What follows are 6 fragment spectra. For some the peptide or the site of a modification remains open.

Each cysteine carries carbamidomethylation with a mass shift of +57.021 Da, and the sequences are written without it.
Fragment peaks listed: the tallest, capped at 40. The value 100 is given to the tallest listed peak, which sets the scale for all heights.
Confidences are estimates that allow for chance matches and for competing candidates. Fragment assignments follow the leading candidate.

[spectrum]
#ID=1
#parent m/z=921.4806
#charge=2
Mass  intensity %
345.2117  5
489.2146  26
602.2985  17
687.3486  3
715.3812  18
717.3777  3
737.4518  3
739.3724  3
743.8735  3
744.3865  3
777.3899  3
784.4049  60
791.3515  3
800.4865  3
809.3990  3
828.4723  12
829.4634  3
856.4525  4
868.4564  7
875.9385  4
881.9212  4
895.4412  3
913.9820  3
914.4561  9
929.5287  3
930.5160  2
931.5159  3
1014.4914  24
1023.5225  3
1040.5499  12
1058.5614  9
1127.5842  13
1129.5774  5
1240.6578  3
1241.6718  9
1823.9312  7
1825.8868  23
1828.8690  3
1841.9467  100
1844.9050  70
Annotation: 1841.95 parent; 784.40 y7; 489.21 b3; 1014.49 y9; 715.38 b5; 602.30 b4; 1127.58 y10; 1040.55 b8-H2O; 828.47 b6; 1058.56 b8; 345.21 y3; 1240.66 y11; 929.53 b7; 895.44 y8-H2O; 687.35 y6
Suggested sequence: NCK[hydroxyisobutyryl]ILLTEPPMNPTK (0.90)
Chemical formula: C80H136N20O25S2 | Precursor error: +2.1 ppm | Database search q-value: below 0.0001 | Order not fixed by the main ion series: N1-K3, P10-N12, P13-K15

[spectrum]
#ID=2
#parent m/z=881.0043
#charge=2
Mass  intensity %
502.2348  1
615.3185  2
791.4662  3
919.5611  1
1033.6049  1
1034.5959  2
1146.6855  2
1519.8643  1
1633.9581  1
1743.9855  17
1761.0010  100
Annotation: 1761.00 parent; 791.47 y6; 615.32 b5; 1146.69 y9; 919.56 y7; 1519.86 y12; 1033.60 y8; 502.23 b4
Suggested sequence: QLEMILNKPGLK[hydroxyisobutyryl]YK (0.40) or something unlisted (0.60)

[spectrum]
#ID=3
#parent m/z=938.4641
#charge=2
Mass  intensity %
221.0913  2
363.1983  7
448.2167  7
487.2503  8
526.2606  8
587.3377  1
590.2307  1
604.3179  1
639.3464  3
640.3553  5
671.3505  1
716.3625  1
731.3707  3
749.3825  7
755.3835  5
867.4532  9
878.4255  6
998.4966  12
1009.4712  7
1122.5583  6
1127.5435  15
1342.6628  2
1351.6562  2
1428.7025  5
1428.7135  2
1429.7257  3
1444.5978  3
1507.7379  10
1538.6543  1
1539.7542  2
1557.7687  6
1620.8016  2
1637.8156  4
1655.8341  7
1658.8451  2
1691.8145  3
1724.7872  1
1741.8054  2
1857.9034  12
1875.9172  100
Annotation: 1875.92 parent; 1127.54 y9; 998.50 y8; 867.45 y7; 526.26 y4; 448.22 b4; 1655.83 y13; 1009.47 b8; 749.38 b6; 363.20 y3; 878.43 b7; 1122.56 b9; 1428.70 y11; 1637.82 y13-H2O; 639.35 y5; 731.37 b6-H2O; 221.09 b2; 1539.75 y12-NH3
Suggested sequence: GYVQSK[hydroxyisobutyryl]EMIDIYSTR (0.90)
Chemical formula: C82H130N20O28S | Precursor error: +2.8 ppm | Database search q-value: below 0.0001 | Order not fixed by the main ion series: G1-Y2, V3-Q4, S5-K6, S13-R15

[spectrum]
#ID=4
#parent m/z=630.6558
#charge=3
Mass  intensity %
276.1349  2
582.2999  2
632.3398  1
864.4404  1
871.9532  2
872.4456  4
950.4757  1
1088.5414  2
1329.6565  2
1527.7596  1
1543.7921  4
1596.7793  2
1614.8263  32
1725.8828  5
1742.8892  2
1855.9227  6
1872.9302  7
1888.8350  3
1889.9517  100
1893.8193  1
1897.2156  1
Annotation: 1889.95 parent; 1614.83 y12; 1543.79 y11; 1742.89 y13; 871.95 y13++; 276.13 b2; 1596.78 b12; 1329.66 y10; 950.48 y7
Suggested sequence: FQAK[hydroxyisobutyryl]LEHEYIHNFK (0.40) or something unlisted (0.60)

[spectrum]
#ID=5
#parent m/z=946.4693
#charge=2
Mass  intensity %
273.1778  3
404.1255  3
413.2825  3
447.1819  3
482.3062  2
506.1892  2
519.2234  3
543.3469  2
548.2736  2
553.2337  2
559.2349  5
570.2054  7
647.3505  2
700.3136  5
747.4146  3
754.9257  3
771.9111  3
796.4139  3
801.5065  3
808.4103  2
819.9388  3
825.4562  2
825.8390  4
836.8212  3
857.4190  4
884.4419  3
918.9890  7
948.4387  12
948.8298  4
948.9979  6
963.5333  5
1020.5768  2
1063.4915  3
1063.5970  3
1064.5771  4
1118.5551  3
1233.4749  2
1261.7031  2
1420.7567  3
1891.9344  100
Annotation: 1891.93 parent; 570.21 b5-NH3; 700.31 b6; 1420.76 y11; 1063.60 y8; 647.35 y5
Suggested sequence: LQDDDIETTK[hydroxyisobutyryl]VEMLR (0.40) or something unlisted (0.60)

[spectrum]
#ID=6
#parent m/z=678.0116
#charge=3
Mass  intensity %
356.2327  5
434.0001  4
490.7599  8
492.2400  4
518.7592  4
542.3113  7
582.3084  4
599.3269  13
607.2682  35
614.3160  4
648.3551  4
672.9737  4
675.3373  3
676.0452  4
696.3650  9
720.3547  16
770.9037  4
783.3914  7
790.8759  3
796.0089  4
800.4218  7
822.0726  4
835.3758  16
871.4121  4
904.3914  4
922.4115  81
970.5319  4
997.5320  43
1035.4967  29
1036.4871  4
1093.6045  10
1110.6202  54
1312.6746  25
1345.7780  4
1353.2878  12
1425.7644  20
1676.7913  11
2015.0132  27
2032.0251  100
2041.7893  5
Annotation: 2032.03 parent; 922.41 y8; 1110.62 b9; 997.53 b8; 607.27 y5; 1035.50 y9; 1312.67 b11; 1425.76 b12; 720.35 y6; 835.38 y7; 599.33 b10++; 1676.79 y14; 1093.60 b9-NH3; 696.37 b6; 490.76 b8-NH3++; 783.39 b7; 356.23 b3; 904.39 y8-H2O; 492.24 y4; 770.90 b13++
Suggested sequence: KINPENSK[hydroxyisobutyryl]LSDLDSETR (0.90)
Chemical formula: C84H142N24O34 | Precursor error: +0.5 ppm | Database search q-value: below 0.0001 | Order not fixed by the main ion series: K1-N3, P4-N6, S14-R17

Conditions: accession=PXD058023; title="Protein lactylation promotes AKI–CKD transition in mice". Species: Mus musculus. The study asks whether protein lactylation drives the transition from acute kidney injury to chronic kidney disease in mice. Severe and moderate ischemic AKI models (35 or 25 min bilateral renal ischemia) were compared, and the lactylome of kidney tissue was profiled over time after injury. Proteins were digested with trypsin. Instrument | timsTOF Pro. The software merged each recognised isotope cluster into one peak at charge 1.